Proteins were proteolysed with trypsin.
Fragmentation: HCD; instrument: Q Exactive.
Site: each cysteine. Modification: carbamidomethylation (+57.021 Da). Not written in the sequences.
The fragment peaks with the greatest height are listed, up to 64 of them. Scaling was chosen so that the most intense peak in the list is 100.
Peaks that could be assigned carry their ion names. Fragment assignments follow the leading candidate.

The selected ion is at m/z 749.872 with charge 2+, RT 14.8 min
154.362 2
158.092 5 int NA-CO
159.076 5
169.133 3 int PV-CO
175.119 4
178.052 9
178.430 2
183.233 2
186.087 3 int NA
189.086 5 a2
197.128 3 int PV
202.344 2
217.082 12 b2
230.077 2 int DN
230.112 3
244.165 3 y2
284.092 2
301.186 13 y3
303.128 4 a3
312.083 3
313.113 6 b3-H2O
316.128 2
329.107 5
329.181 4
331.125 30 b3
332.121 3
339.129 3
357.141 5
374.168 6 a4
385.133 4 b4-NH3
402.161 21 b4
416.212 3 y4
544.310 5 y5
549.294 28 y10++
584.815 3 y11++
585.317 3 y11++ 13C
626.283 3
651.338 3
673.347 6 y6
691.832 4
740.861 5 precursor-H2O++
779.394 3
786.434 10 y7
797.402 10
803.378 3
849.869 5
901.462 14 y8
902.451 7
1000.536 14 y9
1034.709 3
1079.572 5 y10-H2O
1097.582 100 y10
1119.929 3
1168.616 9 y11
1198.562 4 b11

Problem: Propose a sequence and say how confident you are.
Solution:
#1 TDNAPVDLEKDGPK - 99%

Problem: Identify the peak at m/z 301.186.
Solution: The identity of the m/z 301.186 peak is y3: the last 3 residues (GPK), charge 1+.

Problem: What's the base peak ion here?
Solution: Ion: y10. m/z: 1097.582. Corresponds to the last 10 residues (PVDLEKDGPK), charge 1+.

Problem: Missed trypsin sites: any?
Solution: 1, after K10.

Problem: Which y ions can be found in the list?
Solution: y2, y3, y4, y5, y6, y7, y8, y9, y10 and y11.